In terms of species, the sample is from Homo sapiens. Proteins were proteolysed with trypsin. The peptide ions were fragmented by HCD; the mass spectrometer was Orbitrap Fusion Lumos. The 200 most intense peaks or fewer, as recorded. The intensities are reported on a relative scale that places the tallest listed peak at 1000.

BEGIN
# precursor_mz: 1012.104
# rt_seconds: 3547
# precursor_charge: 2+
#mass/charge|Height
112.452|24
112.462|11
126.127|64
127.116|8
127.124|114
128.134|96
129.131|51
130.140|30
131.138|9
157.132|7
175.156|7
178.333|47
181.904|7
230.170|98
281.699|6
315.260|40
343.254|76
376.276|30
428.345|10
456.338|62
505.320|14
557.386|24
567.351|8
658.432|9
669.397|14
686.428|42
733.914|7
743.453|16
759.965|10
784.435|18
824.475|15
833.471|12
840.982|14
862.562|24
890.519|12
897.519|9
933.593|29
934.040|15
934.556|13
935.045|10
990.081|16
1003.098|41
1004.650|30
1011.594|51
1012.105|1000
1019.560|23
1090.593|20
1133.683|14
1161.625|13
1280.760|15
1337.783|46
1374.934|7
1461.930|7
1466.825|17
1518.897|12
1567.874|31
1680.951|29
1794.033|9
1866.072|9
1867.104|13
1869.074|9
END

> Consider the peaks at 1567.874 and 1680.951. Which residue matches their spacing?
The gap amounts to 113.077; the matching residue is leucine or isoleucine (L/I) at residue mass 113.084.

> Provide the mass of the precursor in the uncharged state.
2022.193 Da, calculated as (m/z − 1.00728) × 2.

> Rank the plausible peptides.
* (tmt)-IITEGFEAAK(tmt)EK(tmt) (prob. 0.99)

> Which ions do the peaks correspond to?
1012.105 -> parent++; 127.124 -> reporter ion; 230.170 -> whole tag; 128.134 -> reporter ion; 343.254 -> b1+; 126.127 -> reporter ion; 456.338 -> b2+; 129.131 -> reporter ion; 1337.783 -> y8+; 686.428 -> b4+; 1003.098 -> parent-H2O++; 315.260 -> a1+; 1567.874 -> y10+; 130.140 -> reporter ion; 1004.650 -> y5+; 376.276 -> y1+; 1680.951 -> y11+; 862.562 -> y3+; 557.386 -> b3+; 1019.560 -> b7+; 1090.593 -> b8+; 784.435 -> y10++; 1466.825 -> y9+; 743.453 -> b5+; 824.475 -> b11++; 1280.760 -> y7+; 505.320 -> y2+; 669.397 -> y8++; 840.982 -> y11++; 1133.683 -> y6+; 1161.625 -> b9+; 890.519 -> b6+; 1518.897 -> b10+; 428.345 -> a2+; 131.138 -> reporter ion; 658.432 -> a4+; 567.351 -> y6++; 733.914 -> y9++

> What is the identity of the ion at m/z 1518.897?
The ion at m/z 1518.897 is b10+, corresponding to the first 10 residues (IITEGFEAAK), charge 1+.

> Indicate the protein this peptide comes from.
T-complex protein 1 subunit zeta (CCT6A, P40227), residues 118 to 129.